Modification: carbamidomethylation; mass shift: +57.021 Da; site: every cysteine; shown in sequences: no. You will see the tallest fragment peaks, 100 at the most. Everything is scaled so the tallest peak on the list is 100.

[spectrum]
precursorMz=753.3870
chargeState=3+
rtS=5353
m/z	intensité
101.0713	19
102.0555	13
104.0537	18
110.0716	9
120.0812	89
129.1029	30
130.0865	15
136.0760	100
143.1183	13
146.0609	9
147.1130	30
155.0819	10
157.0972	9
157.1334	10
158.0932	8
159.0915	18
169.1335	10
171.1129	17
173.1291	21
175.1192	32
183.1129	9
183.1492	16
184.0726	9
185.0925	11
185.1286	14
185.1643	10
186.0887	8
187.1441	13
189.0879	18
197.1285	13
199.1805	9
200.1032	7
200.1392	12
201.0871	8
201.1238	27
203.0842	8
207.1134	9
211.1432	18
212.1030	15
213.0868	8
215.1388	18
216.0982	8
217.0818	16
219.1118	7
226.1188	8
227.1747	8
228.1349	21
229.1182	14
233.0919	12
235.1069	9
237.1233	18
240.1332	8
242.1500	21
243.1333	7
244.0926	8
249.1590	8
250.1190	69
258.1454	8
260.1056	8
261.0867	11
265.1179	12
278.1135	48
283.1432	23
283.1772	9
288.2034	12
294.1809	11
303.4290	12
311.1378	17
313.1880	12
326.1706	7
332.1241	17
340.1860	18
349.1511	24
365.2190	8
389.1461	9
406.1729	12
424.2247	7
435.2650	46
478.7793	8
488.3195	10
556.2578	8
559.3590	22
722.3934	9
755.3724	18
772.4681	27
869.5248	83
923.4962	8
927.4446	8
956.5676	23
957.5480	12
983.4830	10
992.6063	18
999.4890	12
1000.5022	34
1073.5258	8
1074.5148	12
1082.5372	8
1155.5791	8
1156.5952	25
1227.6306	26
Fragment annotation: y1 (175.1192) | y2 (288.2034) | y4 (488.3195) | y5 (559.3590) | y8 (772.4681) | y9 (869.5248) | y9^2+ (435.2650) | y10^2+ (478.7793) | b2 (217.0818) | b5 (556.2578) | y1-NH3 (158.0932) | a2 (189.0879) | imm E (102.0555) | imm M (104.0537)
First choice: SEPLETMGSEGALSPGGVASLLR - 0.90
Mods: none
Calculated monoisotopic mass: 2257.1260 Da
Mass error: +5.8 ppm
Share of listed intensity explained: 19%
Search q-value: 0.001
Protein match: Complement C4-B (C4b, P01029)
Protein positions: 979-1001
Observed mass: 2257.139 Da
Order taken from the database: S1-E2, P3-E5, T6-L13, G16-V18, S20-L21

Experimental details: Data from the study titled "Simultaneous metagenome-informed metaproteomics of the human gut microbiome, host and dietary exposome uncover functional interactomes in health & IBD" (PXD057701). The study's record names Homo sapiens and Mus musculus. Digestion: trypsin. Spectra were acquired by HCD fragmentation.